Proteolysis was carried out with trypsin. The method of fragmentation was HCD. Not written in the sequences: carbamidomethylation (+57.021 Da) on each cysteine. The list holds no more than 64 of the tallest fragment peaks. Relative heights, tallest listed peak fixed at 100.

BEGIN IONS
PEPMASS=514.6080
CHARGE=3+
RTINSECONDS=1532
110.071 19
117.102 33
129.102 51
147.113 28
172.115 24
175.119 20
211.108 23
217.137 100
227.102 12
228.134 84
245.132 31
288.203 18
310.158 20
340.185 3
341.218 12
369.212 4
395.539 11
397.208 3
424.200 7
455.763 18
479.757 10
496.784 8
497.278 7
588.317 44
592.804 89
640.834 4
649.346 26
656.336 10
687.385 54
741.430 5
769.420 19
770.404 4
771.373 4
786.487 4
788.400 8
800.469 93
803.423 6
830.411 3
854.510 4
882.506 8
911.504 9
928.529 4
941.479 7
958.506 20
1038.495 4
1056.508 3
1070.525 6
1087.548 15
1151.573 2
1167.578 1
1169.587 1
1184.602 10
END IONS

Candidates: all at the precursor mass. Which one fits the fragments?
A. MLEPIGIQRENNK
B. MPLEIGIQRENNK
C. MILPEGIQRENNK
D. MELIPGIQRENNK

Selected: C, MILPEGIQRENNK. b and y ions matched: 6 for A, 4 for B, 9 for C and 4 for D.

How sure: 0.99
Explained peaks:
y1-18: 129.102
y1: 147.113
a2: 217.137
b2: 245.132
internal-LPE: 340.185
y10^3: 395.539
internal-LPEG: 397.208
y8^2: 479.757
y10^2: 592.804
y11-17^2: 640.834
y11^2: 649.346
y6-17: 771.373
y6: 788.400
y8-17: 941.479
y8: 958.506
y9-17: 1070.525
y9: 1087.548
y10-17: 1167.578
y10: 1184.602